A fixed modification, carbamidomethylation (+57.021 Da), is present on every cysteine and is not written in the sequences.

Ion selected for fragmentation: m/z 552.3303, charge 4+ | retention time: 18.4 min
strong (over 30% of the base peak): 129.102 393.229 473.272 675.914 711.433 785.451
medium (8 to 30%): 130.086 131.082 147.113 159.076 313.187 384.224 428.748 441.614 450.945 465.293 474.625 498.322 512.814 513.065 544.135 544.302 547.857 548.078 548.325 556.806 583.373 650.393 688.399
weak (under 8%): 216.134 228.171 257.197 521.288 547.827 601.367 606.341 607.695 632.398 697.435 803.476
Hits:
  SAVKKKPQKVAGGAAPSKPASAK, 99%
Modifications: none
Formula: C97H172N30O28
Theoretical neutral mass: 2205.2957 Da
Precursor mass error: -1.6 ppm
Protein match: Nucleolar and coiled-body phosphoprotein 1 (NOLC1, Q14978)
Taxon: Homo sapiens
Measured neutral mass: 2205.292 Da
Assignments: 129.102 y1-H2O | 130.086 y1-NH3 | 131.082 a2 | 147.113 y1 | 159.076 b2 | 216.134 int SK | 228.171 int VK | 257.197 int KK | 313.187 int PSK | 384.224 y8-H2O++ | 393.229 y8++ | 428.748 y9++ | 450.945 b14+++ | 473.272 y5 | 474.625 b15+++ | 498.322 b9++ | 512.814 y21++++ | 513.065 y21++++ isotope | 521.288 y12++ | 547.827 precursor-H2O++++ | 547.857 b10++ | 548.078 precursor-NH3++++ | 548.325 precursor-NH3++++ isotope | 556.806 y13++ | 583.373 b11++ | 601.367 y6 | 606.341 y14++ | 607.695 y19+++ | 650.393 y20+++ | 675.914 b14++ | 688.399 y7 | 711.433 b15++ | 785.451 y8 | 803.476 b17++

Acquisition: The sample material stems from Homo sapiens. Recorded for this sample: strain: K562; material: nuclear fraction; extract: total protein; method: nanoLC-MS/MS Q Exactive Plus, data-dependent; fraction: unfractionated. The digest was prepared with trypsin. These are HCD spectra.